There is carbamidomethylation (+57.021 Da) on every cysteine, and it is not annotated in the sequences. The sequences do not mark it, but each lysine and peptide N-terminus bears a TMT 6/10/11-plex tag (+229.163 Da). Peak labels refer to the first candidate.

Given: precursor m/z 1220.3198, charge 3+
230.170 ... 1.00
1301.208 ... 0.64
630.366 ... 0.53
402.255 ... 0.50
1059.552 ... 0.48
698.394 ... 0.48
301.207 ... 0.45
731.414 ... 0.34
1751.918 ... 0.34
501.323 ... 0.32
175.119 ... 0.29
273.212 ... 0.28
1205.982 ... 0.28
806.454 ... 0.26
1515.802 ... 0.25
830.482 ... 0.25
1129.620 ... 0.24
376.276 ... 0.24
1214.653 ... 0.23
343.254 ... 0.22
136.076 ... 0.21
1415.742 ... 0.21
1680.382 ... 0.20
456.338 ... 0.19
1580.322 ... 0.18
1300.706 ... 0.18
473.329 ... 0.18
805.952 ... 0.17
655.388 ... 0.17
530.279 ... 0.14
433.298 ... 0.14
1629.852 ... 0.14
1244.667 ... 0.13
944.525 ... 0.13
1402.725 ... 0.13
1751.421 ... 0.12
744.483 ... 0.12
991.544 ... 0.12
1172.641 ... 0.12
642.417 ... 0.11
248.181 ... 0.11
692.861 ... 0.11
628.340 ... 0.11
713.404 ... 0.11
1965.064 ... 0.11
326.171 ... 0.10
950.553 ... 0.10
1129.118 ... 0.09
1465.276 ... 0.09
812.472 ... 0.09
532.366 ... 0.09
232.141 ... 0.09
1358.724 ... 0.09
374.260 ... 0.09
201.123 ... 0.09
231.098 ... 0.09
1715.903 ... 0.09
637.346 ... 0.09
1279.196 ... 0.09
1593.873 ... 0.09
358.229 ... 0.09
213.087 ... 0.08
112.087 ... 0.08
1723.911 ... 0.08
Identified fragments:
- 175.119: y1 +R
- 232.141: y2 +G
- 698.394: y6
- 655.388: y11²⁺
- 805.952: y14²⁺ +ATE
- 1129.118: y20²⁺
- 1300.706: y23²⁺ +LTE
- 301.207: b1 +A
- 402.255: b2 +T
- 501.323: b3 +V
- 630.366: b4 +E
- 731.414: b5 +T
- 830.482: b6 +V
- 944.525: b7 +N
- 1059.552: b8 +D
- 1172.641: b9 +L
- 1402.725: b11 +TE
- 950.553: y8-NH3
- 1593.873: y14-NH3
- 713.404: b5-H2O
- 812.472: b6-H2O
- 273.212: a1
- 374.260: a2
- 473.329: a3
- 1214.653: parent-NH3³⁺
- 201.123: internal TV
- 213.087: internal ET-H2O
- 231.098: internal ET
- 112.087: imm(R-NH3)
- 136.076: imm(Y)
- 230.170: intact tag
- 806.454: y14²⁺+i
- 1129.620: y20²⁺+i
Interpretation: ATVETVNDLTEYLGALEATEQTILRPQIQGR, 99%
Chemical formula: C156[13C]4H265N42[15N]O54
Theoretical neutral mass: 3657.9417 Da
Share of listed intensity explained: 61%
Protein's organism: Synechococcus elongatus
Observed mass: 3657.938 Da
Order not shown by the fragments: T10-E11, Y12-E17, A18-E20, Q21-R25, P26-Q29

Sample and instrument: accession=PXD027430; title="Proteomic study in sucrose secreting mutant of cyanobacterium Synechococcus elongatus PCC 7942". Sample from Synechococcus elongatus PCC 7942 = FACHB-805. Sample details: strain: PCC 7942. Peptides were generated by digestion with trypsin. Which instrument? Q Exactive HF.